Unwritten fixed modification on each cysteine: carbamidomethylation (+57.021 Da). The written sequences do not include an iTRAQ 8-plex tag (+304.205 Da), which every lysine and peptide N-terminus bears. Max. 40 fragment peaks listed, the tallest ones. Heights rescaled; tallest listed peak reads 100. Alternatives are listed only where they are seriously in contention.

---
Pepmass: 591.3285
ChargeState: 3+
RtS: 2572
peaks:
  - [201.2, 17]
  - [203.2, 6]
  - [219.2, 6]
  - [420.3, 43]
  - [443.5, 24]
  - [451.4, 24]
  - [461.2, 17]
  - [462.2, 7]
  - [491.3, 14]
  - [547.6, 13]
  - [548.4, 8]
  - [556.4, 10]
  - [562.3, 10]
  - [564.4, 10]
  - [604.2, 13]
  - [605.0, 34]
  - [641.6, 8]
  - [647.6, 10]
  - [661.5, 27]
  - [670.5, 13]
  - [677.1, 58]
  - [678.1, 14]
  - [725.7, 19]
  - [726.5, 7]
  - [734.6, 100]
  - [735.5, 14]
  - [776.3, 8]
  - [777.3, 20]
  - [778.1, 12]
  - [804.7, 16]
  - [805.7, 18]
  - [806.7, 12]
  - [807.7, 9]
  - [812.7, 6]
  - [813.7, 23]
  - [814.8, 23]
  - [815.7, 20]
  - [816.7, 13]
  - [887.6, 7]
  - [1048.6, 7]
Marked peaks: no assignments
Candidates, best first: unassigned

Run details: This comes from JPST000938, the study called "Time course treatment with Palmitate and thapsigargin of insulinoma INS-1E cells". The specimen is from Rattus rattus. Sample details: material: INS-1E insulinoma cells; strain: INS-1E. The sample was digested using trypsin. Fragmentation by CID; spectra measured on LTQ Orbitrap Velos. Low-resolution MS/MS; allow 0.5 m/z on fragment masses.